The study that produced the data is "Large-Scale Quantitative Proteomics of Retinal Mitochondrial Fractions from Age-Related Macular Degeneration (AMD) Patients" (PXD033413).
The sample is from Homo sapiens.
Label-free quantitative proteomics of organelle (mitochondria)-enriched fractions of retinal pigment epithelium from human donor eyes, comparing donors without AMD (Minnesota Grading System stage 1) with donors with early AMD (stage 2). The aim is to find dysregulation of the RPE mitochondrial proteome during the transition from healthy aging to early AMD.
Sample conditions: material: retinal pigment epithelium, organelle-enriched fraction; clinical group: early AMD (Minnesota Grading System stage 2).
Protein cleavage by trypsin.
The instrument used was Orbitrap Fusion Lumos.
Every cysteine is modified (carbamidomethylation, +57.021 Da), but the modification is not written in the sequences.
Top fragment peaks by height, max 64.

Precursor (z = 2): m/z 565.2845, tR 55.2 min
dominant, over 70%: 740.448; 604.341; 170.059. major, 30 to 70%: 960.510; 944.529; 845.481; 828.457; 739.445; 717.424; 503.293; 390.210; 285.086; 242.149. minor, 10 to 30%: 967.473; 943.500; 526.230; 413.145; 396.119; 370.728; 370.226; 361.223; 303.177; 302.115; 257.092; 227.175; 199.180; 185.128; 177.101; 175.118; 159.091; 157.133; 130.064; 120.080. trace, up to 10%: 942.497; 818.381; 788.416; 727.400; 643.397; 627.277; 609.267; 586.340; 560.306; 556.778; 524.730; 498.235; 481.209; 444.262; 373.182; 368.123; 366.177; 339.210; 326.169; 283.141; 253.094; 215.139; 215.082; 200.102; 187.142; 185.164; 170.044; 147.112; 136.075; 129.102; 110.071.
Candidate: unidentified